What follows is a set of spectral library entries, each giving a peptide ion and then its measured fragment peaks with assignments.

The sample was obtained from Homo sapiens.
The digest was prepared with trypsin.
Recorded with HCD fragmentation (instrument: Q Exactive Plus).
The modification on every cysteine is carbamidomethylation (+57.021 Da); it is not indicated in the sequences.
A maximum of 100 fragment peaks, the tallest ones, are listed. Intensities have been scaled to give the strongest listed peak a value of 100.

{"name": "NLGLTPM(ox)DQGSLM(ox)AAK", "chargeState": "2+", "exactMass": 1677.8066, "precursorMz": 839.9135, "mz": [101.071, 110.072, 120.081, 124.062, 129.103, 130.087, 136.076, 138.055, 141.103, 143.119, 147.113, 155.118, 171.113, 175.119, 181.097, 183.113, 197.128, 198.087, 200.140, 201.124, 211.108, 215.139, 216.098, 218.150, 226.119, 226.155, 228.134, 235.145, 245.096, 254.150, 256.165, 263.139, 268.129, 272.160, 284.160, 284.197, 285.156, 289.187, 297.156, 341.183, 351.166, 360.121, 367.234, 368.193, 369.177, 370.245, 385.245, 386.203, 395.229, 398.241, 436.218, 437.234, 454.268, 464.250, 471.292, 481.276, 482.263, 485.249, 488.182, 499.288, 549.310, 558.772, 585.272, 590.771, 600.291, 609.296, 613.313, 629.360, 636.336, 641.295, 662.291, 664.313, 685.349, 693.361, 717.333, 740.390, 757.417, 775.405, 777.396, 804.396, 821.421, 843.400, 872.450, 936.444, 958.414, 970.434, 1019.474, 1045.471, 1052.541, 1054.513, 1083.485, 1098.526, 1116.536, 1153.590, 1159.506, 1180.537, 1217.584, 1281.581, 1387.695, 1451.677], "y": [6, 4, 6, 3, 20, 7, 10, 3, 4, 5, 12, 6, 12, 11, 4, 8, 4, 4, 65, 4, 8, 9, 6, 9, 4, 6, 100, 6, 6, 6, 3, 4, 5, 20, 4, 3, 87, 9, 4, 7, 5, 5, 5, 8, 5, 8, 3, 6, 5, 15, 7, 4, 7, 5, 5, 8, 7, 3, 4, 15, 5, 27, 3, 43, 3, 6, 4, 6, 6, 9, 4, 4, 3, 16, 3, 4, 5, 5, 3, 6, 10, 6, 7, 13, 4, 4, 6, 5, 32, 4, 5, 5, 70, 8, 5, 47, 19, 10, 7, 4], "label": ["imm. Q", "", "", "", "y1-H2O", "y1-NH3", "", "", "", "internal-LG-CO", "y1", "", "internal-LG", "", "", "", "internal-LT-H2O", "", "a2", "y2-NH3", "b2-NH3", "internal-LT", "", "y2", "", "", "b2", "", "internal-PM(ox)", "", "", "", "b3-NH3", "y3-NH3", "", "internal-LGL", "b3", "y3", "", "", "", "internal-PM(ox)D", "", "", "", "a4", "internal-LGLT", "internal-QGSL", "", "b4", "y4", "", "", "", "a5", "b5-H2O", "b5-NH3", "", "internal-PM(ox)DQ", "b5", "y5", "y11-CH4SO 2+", "", "y11 2+", "", "y12-CH4SO 2+", "", "y7-CH4SO", "y6", "y12 2+", "", "", "", "y7", "", "", "y8-CH4SO", "", "", "y8-NH3", "y8", "", "y9-CH4SO", "y9", "", "", "", "", "", "", "y10", "", "y11-CH4SO", "", "", "y11", "y12-CH4SO", "y12", "y14-CH4SO", "y14"]}
How sure: confident, 99%

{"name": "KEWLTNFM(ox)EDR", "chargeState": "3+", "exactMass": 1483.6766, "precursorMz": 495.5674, "mz": [101.071, 102.056, 103.055, 110.072, 115.087, 119.050, 120.081, 129.102, 130.065, 130.087, 136.076, 143.118, 147.044, 147.113, 157.134, 158.092, 159.077, 159.092, 170.061, 173.129, 175.087, 175.119, 183.114, 185.093, 185.165, 197.129, 197.165, 198.087, 198.127, 199.181, 201.088, 201.123, 213.087, 214.087, 215.140, 216.098, 226.119, 229.118, 232.140, 233.092, 240.135, 249.161, 253.096, 258.146, 260.197, 261.086, 265.160, 272.175, 278.113, 288.203, 290.146, 313.114, 313.163, 316.128, 325.151, 331.176, 332.184, 346.139, 349.187, 350.150, 357.146, 361.184, 371.231, 393.142, 401.175, 419.189, 444.224, 460.253, 486.306, 500.320, 502.226, 557.309, 566.224, 573.337, 596.323, 597.316, 607.273, 612.369, 613.391, 640.348, 649.294, 658.353, 663.359, 687.375, 688.470, 712.317, 713.300, 723.273, 746.309, 755.375, 760.496, 762.406, 763.331, 772.401, 809.345, 810.334, 826.372, 847.353, 857.523, 960.438], "y": [6, 6, 2, 8, 3, 6, 68, 45, 8, 16, 100, 4, 5, 23, 3, 4, 3, 9, 4, 6, 12, 25, 4, 3, 3, 3, 3, 2, 5, 3, 4, 14, 3, 5, 3, 4, 4, 5, 3, 10, 8, 3, 4, 6, 6, 4, 7, 6, 5, 3, 13, 4, 4, 3, 5, 21, 5, 3, 9, 3, 4, 2, 3, 2, 7, 24, 4, 3, 10, 10, 16, 9, 15, 3, 3, 6, 3, 4, 3, 4, 10, 3, 3, 4, 3, 6, 7, 3, 3, 4, 3, 3, 5, 4, 5, 3, 9, 4, 5, 2], "label": ["", "imm. E", "", "", "", "", "imm. F", "", "", "", "", "", "", "", "", "y1-NH3", "", "imm. W", "", "", "", "y1", "", "", "", "", "", "", "", "", "", "", "", "", "", "", "", "", "", "", "b2-H2O", "", "", "b2", "", "", "", "", "", "", "y2", "", "", "", "y5-CH4SO 2+", "", "", "", "", "", "y5 2+", "", "", "", "y3-H2O", "y3", "b3", "", "", "", "y4-CH4SO", "b4", "y4", "", "", "", "", "", "", "b5-H2O", "y5-CH4SO", "b5", "", "", "", "", "", "", "", "b6-NH3", "", "", "", "b6", "", "", "", "", "", ""]}
How sure: confident, 99%